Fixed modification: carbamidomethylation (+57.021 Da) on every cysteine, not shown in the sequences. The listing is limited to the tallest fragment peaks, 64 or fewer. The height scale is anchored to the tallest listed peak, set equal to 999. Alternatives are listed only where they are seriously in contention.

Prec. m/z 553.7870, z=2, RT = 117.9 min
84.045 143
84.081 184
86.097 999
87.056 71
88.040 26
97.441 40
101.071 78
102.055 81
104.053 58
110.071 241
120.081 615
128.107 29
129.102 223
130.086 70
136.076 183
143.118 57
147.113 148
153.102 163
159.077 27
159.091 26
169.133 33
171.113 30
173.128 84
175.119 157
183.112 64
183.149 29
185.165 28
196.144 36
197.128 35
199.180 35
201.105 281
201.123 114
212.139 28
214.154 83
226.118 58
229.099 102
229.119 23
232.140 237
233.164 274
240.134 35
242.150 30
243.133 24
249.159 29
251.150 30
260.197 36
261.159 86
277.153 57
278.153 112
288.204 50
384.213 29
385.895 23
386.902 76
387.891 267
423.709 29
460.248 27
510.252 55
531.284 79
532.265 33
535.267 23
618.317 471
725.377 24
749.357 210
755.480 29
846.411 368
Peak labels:
* 175.119 = y1
* 232.140 = y2
* 460.248 = y4
* 531.284 = y5
* 618.317 = y6
* 749.357 = y7
* 846.411 = y8
* 423.709 = y8^2
* 261.159 = b2
* 233.164 = a2
* 159.077 = internal SA
* 201.105 = internal PM-CO
* 201.123 = internal LD-CO
* 229.099 = internal PM
* 229.119 = internal LD
* 86.097 = immonium L/I
* 88.040 = immonium D
* 104.053 = immonium M
* 120.081 = immonium F
Sequence: LFPMSALDGR (confident)
Mods: none; Molecular formula: C49H79N13O14S; Monoisotopic mass: 1105.5590 Da; Bond coverage: 7 of 9; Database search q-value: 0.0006; From protein: Serine/threonine-protein kinase MRCK alpha (Cdc42bpa, Q3UU96); Residues: 1279-1288; Precursor neutral mass: 1105.559 Da

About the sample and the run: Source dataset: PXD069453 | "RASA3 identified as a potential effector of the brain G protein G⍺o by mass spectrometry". The sample was taken from Mus musculus. Conditions of this sample: material: whole brain lysate immunoprecipitate; treatment: anti-Gαo IP, GTPγS; dose: 100 µM nucleotide; extract: gel plug in-gel tryptic digest. Proteins were digested with trypsin. Instrument used: Q Exactive Plus.